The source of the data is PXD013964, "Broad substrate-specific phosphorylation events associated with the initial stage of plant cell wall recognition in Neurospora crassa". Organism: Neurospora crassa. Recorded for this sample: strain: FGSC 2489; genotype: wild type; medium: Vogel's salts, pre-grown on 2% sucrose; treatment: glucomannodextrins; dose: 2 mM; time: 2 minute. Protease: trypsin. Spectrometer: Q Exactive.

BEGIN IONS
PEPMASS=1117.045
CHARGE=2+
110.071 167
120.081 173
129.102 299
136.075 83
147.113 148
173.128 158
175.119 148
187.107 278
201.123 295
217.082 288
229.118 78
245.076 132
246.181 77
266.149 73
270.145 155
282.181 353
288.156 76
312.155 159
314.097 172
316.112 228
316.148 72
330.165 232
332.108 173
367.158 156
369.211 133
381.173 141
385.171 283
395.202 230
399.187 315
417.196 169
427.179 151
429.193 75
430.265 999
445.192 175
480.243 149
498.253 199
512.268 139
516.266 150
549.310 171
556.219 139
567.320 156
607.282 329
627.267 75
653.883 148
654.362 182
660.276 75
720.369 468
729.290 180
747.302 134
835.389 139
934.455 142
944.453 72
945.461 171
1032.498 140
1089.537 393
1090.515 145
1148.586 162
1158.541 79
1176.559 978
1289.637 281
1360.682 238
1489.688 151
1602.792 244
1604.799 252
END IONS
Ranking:
1) VSLSEIDEAISGSSGFSHPSVK | 90%
Formula: C96H153N25O36; Calculated monoisotopic mass: 2232.0910 Da; Matched intensity: 61%; Bond coverage: 13 of 21; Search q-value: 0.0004; Protein: Cell wall biogenesis protein phosphatase Ssd1 (gul-1, Q1K842); Position in protein: 866-887; Taxon: Neurospora crassa; Measured neutral mass: 2232.075 Da
What each peak is: 147.113 is y1, 246.181 is y2, 430.265 is y4, 567.320 is y5, 654.362 is y6, 945.461 is y9, 1032.498 is y10, 1089.537 is y11, 1176.559 is y12, 1289.637 is y13, 1360.682 is y14, 187.107 is b2, 516.266 is b5, 944.453 is b9, 129.102 is y1-H2O, 549.310 is y5-H2O, 1158.541 is y12-H2O, 282.181 is b3-H2O, 369.211 is b4-H2O, 498.253 is b5-H2O, 173.128 is SL-CO internal, 201.123 is SL internal, 217.082 is SE internal, 229.118 is ID internal, 245.076 is DE internal, 270.145 is SLS-H2O internal, 288.156 is SLS internal, 312.155 is LSE-H2O internal, 316.112 is DEA internal, 330.165 is LSE internal, 417.196 is SLSE internal, 445.192 is SEID internal, 110.071 is H immonium, 120.081 is F immonium